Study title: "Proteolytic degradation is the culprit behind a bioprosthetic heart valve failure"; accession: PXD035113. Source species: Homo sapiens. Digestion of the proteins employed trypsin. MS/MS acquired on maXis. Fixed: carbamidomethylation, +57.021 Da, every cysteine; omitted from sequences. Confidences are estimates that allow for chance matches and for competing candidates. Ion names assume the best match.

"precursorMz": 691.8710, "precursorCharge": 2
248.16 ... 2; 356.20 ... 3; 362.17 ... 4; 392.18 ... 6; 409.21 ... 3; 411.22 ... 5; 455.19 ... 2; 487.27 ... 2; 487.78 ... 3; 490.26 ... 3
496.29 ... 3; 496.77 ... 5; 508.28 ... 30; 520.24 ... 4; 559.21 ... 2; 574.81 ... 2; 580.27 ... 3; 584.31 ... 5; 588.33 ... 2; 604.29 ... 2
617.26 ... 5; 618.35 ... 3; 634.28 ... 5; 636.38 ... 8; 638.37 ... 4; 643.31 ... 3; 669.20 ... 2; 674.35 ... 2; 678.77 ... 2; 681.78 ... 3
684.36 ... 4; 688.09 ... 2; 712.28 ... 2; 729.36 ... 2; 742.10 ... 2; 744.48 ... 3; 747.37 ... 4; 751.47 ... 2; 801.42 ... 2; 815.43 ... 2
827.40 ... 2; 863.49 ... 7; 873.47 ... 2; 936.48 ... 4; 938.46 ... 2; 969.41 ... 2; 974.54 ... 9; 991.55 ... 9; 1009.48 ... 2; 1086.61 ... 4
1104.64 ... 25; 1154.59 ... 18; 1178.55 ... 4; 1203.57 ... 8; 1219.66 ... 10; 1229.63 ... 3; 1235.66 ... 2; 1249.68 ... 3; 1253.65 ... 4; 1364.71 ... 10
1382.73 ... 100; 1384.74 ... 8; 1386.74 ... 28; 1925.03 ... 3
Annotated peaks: 248.16: y2 +TK, 411.22: y3 +Y, 508.28: y4 +P, 636.38: y5 +K, 863.49: y7 +NL, 991.55: y8 +Q, 496.29: y8++, 1104.64: y9 +L, 1219.66: y10 +D, 392.18: b3 +YDL, 520.24: b4 +Q, 634.28: b5 +N, 747.37: b6 +L, 618.35: y5-H2O, 974.54: y8-NH3, 487.27: y8-H2O++, 487.78: y8-NH3++, 1086.61: y9-H2O, 617.26: b5-NH3, 729.36: b6-H2O, 1382.73: precursor, 362.17: int(PYT)
Match: YDLQNLKPYTK
P(correct): 99%
Modifications: none; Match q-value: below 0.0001; Protein: Receptor-type tyrosine-protein phosphatase C (PTPRC, P08575); Protein's organism: Homo sapiens; Measured neutral mass: 1381.727 Da